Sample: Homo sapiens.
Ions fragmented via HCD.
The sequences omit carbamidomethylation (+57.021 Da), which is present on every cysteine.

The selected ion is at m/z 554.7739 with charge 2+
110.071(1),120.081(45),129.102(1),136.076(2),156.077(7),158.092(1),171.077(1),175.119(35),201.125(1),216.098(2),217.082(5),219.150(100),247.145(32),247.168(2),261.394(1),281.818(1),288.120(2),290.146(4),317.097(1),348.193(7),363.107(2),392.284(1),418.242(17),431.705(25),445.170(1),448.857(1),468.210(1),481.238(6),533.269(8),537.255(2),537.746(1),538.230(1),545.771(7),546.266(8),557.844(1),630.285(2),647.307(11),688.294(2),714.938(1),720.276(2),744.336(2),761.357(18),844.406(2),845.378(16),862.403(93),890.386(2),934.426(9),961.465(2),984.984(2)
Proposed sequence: FVTNNDKDR, firm, 99%
Mods: none | Elemental formula: C46H73N15O17 | Error: +2.1 ppm | Explained intensity: 91% | Bonds covered: 8 of 8 | Protein match: DNA-dependent metalloprotease SPRTN (SPRTN, Q9H040) | Observed mass: 1107.533 Da | Order taken from the database: none
Fragment matches: {"a2": 219.150, "y7": 862.403, "imm(F)": 120.081, "y1": 175.119, "b2": 247.145, "y7(2+)": 431.705, "y6": 761.357, "y3": 418.242, "y7-NH3": 845.378, "y5": 647.307, "b8": 934.426, "precursor-NH3(2+)": 546.266, "y4": 533.269, "b3": 348.193, "precursor-H2O(2+)": 545.771, "y8(2+)": 481.238, "y2": 290.146, "TN internal": 216.098, "y5-NH3": 630.285, "y6-NH3": 744.336, "y8": 961.465, "TNND internal": 445.170, "y1-NH3": 158.092, "VT internal": 201.125}